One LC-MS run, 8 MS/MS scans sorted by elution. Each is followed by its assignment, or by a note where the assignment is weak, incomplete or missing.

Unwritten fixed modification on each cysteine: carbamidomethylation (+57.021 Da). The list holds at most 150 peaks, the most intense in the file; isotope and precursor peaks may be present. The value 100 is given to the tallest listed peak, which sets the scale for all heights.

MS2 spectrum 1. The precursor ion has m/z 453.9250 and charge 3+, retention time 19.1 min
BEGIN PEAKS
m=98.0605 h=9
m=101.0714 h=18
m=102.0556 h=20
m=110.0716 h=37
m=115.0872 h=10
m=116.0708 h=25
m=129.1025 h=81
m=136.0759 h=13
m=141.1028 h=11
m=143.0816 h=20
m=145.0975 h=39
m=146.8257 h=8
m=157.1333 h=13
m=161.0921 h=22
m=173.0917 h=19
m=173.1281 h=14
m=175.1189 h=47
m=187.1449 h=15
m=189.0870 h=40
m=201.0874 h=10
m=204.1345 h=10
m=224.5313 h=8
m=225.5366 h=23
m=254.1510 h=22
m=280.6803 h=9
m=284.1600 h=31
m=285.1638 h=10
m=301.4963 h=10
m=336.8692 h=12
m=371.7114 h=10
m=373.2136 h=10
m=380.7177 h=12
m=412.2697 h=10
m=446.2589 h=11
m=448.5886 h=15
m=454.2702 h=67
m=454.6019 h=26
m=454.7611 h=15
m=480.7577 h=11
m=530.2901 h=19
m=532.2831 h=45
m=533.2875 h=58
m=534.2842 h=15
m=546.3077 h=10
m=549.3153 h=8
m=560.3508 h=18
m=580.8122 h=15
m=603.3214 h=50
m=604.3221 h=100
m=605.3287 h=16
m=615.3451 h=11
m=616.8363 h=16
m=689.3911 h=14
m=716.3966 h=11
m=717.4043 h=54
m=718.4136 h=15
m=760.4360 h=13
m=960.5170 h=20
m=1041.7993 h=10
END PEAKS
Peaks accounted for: -
Sequence: not identified

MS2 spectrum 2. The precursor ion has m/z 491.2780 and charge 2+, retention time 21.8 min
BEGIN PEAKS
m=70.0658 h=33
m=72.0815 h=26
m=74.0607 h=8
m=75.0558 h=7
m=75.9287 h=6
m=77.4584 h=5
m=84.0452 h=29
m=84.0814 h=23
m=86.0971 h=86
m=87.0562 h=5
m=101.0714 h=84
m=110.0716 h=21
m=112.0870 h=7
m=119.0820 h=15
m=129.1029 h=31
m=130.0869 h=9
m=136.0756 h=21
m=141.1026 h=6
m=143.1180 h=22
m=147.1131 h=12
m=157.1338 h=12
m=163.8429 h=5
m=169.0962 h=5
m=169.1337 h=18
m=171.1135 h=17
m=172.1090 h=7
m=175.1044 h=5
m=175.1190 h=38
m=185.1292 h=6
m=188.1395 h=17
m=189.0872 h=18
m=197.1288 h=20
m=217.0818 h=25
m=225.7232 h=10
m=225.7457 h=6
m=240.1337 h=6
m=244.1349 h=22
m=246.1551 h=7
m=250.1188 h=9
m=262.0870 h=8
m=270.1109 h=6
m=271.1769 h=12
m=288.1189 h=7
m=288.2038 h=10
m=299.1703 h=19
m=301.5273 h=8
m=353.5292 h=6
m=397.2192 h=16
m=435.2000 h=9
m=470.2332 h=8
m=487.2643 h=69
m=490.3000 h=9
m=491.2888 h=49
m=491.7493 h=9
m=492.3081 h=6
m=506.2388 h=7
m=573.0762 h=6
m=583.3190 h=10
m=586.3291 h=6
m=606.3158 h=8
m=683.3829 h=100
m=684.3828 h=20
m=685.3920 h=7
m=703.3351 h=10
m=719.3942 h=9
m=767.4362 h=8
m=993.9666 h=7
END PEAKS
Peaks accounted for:
  175.1190 y1 +R
  487.2643 y5
  244.1349 y5^2
  586.3291 y6 +V
  683.3829 y7 +P
  171.1135 b2 +LG
  299.1703 b3 +Q
  470.2332 y5-NH3
  397.2192 y8-H2O^2
  143.1180 a2
  271.1769 a3
  141.1026 int(PA-CO)
  169.0962 int(PA)
  169.1337 int(PV-CO)
  197.1288 int(PV)
  70.0658 Imm-P
  72.0815 Imm-V
  84.0452 Imm-Q-NH3
  86.0971 Imm-L/I
  101.0714 Imm-Q
  112.0870 Imm-R-NH3
  684.3828 y7 13C
  685.3920 y7 13C2
Sequence: LGQPVPAGSR
Reliability: 80%

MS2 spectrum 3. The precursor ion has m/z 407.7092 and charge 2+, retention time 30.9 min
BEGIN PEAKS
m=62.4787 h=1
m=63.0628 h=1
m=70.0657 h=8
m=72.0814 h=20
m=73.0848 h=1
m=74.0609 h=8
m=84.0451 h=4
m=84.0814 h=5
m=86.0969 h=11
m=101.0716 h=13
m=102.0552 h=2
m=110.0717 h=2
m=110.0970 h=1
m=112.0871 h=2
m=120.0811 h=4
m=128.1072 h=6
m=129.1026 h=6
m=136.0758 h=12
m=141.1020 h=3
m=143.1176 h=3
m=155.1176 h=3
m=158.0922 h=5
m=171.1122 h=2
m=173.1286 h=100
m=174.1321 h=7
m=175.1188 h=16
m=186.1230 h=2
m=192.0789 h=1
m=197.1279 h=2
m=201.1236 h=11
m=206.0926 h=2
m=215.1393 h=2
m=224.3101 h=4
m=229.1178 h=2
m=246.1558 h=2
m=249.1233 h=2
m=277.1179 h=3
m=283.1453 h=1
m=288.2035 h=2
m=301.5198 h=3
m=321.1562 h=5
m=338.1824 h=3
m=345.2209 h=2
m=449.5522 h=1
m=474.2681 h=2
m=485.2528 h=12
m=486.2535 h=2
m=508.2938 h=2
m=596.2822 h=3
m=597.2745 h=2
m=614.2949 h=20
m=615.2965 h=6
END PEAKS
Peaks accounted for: -
Sequence: unidentified

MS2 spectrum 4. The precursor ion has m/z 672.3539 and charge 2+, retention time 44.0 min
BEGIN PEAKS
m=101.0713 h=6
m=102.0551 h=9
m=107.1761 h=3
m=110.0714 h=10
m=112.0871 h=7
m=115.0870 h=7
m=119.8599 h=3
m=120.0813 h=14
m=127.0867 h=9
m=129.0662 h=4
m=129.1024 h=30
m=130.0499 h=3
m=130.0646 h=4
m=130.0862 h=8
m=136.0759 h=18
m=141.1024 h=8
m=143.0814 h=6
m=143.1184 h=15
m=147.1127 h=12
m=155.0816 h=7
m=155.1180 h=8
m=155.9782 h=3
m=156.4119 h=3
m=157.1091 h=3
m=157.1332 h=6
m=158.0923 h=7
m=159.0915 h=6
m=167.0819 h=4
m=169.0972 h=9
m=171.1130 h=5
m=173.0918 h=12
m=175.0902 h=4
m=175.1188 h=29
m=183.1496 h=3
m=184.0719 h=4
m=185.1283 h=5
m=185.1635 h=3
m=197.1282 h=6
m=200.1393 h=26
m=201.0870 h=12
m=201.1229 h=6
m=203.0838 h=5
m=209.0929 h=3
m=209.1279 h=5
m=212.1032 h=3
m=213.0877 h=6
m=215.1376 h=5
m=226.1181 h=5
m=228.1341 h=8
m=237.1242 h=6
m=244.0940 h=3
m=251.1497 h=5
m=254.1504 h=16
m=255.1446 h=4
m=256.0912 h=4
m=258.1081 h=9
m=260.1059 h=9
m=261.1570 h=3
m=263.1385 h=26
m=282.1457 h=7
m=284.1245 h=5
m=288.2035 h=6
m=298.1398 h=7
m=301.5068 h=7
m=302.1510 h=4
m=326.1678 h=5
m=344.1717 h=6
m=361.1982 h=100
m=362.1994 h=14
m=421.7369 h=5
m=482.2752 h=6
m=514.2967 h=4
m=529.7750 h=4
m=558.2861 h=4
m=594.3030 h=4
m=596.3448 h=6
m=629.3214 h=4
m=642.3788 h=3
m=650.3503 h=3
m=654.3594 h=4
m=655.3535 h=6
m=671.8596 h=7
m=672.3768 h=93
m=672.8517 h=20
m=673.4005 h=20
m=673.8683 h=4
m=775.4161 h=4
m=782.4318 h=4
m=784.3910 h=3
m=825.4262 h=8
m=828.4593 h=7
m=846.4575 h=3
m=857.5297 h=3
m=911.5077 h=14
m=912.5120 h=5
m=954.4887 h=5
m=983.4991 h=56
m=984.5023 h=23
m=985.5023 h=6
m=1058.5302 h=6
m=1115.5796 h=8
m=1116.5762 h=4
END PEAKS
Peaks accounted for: -
Sequence: unassigned

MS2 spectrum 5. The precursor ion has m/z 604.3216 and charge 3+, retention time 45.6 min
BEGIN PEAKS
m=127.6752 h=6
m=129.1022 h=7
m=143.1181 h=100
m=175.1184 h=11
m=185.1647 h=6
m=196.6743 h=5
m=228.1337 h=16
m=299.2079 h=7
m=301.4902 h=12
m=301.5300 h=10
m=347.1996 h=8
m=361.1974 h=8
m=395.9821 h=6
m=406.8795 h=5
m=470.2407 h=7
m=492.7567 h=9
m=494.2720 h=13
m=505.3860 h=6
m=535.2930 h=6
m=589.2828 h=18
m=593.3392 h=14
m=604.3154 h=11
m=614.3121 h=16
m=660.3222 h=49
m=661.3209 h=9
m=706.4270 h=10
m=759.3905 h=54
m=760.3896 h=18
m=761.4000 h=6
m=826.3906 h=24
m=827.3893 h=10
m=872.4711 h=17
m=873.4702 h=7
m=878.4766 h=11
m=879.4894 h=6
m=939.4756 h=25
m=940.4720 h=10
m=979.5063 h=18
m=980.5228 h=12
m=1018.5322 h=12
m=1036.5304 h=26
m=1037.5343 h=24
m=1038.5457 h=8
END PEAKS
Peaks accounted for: -
Sequence: unknown

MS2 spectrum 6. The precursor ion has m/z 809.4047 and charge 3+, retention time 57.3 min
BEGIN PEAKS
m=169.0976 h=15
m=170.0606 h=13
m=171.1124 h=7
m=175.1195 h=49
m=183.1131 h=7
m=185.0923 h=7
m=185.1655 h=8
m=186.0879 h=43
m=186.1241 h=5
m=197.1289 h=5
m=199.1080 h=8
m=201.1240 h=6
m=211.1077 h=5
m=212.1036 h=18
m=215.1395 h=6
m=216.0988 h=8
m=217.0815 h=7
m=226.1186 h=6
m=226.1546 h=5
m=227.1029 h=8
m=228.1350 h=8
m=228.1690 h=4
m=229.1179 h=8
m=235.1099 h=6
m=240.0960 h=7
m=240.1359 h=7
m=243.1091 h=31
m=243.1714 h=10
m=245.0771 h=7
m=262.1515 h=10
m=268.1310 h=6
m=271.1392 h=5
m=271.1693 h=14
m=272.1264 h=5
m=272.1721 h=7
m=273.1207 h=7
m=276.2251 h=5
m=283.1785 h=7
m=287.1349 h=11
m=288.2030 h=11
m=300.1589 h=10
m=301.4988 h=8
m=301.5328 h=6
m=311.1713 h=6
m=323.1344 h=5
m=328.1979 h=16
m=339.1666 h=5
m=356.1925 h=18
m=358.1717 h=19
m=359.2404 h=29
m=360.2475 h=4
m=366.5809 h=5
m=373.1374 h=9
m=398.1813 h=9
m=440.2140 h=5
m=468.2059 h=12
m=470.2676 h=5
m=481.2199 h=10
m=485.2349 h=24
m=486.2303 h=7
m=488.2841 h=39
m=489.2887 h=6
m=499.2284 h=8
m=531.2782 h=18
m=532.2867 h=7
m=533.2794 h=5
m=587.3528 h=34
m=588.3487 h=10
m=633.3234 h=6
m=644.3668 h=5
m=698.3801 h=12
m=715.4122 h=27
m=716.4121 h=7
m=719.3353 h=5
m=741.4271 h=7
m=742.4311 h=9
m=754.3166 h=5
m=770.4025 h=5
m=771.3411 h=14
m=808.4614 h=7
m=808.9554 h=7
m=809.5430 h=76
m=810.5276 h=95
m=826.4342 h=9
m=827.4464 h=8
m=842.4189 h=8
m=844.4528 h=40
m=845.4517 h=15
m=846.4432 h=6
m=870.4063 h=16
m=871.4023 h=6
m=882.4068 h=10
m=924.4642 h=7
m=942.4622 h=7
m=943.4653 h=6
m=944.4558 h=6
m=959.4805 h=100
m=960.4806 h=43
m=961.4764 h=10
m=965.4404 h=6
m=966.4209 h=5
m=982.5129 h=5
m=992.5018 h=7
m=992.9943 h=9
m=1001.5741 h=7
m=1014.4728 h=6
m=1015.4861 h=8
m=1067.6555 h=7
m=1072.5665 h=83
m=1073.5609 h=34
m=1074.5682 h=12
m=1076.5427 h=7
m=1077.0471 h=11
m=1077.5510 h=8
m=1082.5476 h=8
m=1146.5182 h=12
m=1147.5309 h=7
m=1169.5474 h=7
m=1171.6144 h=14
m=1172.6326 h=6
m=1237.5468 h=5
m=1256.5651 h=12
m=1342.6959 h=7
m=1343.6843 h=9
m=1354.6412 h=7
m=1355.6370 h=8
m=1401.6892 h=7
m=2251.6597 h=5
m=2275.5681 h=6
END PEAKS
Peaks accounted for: -
Sequence: not identified

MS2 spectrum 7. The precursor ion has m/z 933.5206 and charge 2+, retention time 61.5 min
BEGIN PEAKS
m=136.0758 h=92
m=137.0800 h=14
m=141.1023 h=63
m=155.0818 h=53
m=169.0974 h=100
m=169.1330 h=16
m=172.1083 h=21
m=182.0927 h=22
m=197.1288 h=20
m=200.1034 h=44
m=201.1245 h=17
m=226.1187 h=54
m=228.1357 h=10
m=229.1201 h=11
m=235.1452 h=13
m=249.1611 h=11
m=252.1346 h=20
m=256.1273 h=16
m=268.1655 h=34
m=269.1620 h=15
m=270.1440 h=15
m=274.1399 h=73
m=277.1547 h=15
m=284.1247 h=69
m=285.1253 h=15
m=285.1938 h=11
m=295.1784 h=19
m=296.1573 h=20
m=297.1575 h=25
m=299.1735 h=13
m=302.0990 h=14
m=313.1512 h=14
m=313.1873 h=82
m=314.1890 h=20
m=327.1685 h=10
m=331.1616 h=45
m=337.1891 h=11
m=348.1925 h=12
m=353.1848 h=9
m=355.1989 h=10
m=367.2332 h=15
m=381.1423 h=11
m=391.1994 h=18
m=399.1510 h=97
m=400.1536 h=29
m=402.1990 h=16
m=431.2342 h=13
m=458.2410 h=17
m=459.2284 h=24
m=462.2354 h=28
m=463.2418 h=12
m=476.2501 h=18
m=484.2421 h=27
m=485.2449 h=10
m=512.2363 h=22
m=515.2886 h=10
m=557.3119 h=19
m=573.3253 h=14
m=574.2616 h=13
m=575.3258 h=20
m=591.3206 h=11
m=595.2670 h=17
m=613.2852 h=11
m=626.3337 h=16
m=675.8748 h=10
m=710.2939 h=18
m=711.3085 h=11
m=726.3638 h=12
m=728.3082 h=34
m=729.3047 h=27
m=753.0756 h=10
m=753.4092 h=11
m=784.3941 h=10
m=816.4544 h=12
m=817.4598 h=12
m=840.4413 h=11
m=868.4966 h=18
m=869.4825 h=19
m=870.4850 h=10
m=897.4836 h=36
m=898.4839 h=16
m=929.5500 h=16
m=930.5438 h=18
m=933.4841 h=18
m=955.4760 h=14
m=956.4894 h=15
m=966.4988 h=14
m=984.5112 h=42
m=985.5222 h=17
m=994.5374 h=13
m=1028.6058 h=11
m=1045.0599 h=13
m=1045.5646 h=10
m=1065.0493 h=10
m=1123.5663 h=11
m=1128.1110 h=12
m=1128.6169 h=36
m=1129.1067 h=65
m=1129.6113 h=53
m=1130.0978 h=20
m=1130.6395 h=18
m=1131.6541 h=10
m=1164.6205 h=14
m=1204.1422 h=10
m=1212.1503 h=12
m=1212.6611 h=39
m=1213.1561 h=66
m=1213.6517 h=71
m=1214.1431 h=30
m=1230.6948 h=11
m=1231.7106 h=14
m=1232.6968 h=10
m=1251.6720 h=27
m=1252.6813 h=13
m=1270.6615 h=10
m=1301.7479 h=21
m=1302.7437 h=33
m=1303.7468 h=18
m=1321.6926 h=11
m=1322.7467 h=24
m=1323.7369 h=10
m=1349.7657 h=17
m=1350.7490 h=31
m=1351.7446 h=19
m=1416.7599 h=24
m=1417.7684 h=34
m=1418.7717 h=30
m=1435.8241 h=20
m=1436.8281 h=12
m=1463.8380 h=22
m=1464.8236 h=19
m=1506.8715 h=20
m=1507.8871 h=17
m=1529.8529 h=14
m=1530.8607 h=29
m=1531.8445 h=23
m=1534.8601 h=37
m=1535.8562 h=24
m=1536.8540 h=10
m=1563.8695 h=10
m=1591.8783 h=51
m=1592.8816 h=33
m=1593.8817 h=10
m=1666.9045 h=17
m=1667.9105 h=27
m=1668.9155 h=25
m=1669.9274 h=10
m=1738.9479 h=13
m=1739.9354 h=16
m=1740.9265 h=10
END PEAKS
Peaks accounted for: -
Sequence: none found

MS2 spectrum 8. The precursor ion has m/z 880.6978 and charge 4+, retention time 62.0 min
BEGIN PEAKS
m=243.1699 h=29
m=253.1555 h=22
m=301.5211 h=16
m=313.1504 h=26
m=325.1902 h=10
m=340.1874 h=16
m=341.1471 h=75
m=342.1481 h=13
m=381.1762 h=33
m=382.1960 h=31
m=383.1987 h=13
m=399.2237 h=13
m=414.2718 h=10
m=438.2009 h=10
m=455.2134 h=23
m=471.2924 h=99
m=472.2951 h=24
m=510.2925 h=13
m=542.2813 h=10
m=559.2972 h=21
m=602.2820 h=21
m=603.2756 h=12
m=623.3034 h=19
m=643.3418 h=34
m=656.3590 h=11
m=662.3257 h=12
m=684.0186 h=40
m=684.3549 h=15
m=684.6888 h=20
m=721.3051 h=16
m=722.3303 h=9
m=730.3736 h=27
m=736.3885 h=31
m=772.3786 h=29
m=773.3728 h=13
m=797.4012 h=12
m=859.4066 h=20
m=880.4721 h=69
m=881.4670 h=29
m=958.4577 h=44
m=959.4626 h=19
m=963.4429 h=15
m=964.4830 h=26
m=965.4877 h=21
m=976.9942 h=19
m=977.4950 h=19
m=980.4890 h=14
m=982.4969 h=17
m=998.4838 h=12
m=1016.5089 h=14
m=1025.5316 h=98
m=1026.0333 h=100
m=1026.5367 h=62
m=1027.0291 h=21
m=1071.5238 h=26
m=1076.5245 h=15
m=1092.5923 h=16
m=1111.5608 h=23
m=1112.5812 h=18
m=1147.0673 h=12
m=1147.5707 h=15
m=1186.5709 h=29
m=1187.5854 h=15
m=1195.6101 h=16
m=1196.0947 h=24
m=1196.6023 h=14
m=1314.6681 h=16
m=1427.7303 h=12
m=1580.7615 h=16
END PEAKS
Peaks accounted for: -
Sequence: unknown

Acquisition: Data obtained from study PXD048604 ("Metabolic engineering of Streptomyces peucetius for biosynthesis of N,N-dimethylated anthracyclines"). Organism: Streptomyces peucetius subsp. caesius. Biomass lysed in SDS buffer, chloroform-methanol precipitation, RapiGest, DTT/iodoacetamide, trypsin digestion, StageTip C18 desalting; nanoLC (HSS T3 C18) on Q Exactive HF, positive DDA, MaxQuant LFQ. Proteolytic enzyme: trypsin. The peptide ions were fragmented by HCD; the mass spectrometer was Q Exactive HF.